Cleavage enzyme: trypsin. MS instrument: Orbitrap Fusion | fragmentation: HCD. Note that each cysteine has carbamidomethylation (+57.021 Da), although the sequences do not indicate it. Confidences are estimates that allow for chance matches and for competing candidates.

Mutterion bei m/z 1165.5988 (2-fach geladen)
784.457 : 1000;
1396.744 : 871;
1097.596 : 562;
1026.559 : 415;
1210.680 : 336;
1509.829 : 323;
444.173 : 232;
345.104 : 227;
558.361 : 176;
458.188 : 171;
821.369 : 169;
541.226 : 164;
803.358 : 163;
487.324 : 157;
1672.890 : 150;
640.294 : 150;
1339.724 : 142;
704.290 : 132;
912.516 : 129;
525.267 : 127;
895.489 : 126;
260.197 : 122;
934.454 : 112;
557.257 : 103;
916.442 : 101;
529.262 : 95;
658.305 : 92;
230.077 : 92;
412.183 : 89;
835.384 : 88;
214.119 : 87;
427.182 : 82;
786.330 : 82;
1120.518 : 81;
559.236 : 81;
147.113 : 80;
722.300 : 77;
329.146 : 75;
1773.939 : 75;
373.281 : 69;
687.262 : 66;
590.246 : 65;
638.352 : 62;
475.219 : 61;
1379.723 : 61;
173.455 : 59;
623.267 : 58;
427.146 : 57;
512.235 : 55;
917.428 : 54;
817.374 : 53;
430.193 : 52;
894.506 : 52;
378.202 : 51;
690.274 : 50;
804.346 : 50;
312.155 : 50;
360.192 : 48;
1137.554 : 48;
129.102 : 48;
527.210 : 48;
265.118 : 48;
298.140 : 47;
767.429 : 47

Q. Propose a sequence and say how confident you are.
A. VNDDLTYLGELANQPEANIIK
Confidence: 0.99

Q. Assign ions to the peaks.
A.
y(1)-H2O+: 129.102
y(1)+: 147.113
b(2)+: 214.119
internal-ND: 230.077
y(2)+: 260.197
internal-TY: 265.118
internal-PEA: 298.140
b(3)+: 329.146
internal-NDD: 345.104
internal-LTY-H2O: 360.192
y(3)+: 373.281
internal-LTY: 378.202
internal-PEAN: 412.183
b(4)-NH3+: 427.146
b(4)+: 444.173
internal-NDDL: 458.188
y(4)+: 487.324
internal-PEANI: 525.267
a(5)+: 529.262
b(5)+: 557.257
y(5)+: 558.361
internal-PEANII: 638.352
b(6)-H2O+: 640.294
b(6)+: 658.305
y(7)-NH3+: 767.429
y(7)+: 784.457
b(7)-H2O+: 803.358
b(7)-NH3+: 804.346
b(7)+: 821.369
y(8)-H2O+: 894.506
y(8)-NH3+: 895.489
y(8)+: 912.516
b(8)-H2O+: 916.442
b(8)-NH3+: 917.428
b(8)+: 934.454
y(9)+: 1026.559
y(10)+: 1097.596
b(10)+: 1120.518
y(11)+: 1210.680
y(12)+: 1339.724
y(13)-NH3+: 1379.723
y(13)+: 1396.744
y(14)+: 1509.829
y(15)+: 1672.890
y(16)+: 1773.939

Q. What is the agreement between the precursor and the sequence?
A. A theoretical m/z of 1165.5974 puts the error at +1.2 ppm.

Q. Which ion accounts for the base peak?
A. The m/z 784.457 peak is y(7)+, meaning the last 7 residues (PEANIIK), charge 1+.

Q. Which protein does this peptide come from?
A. Isocitrate dehydrogenase [NADP] (icd, A0AA86ANI6, Sulfurospirillum multivorans), residues 64 to 84.

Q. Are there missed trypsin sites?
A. There are none.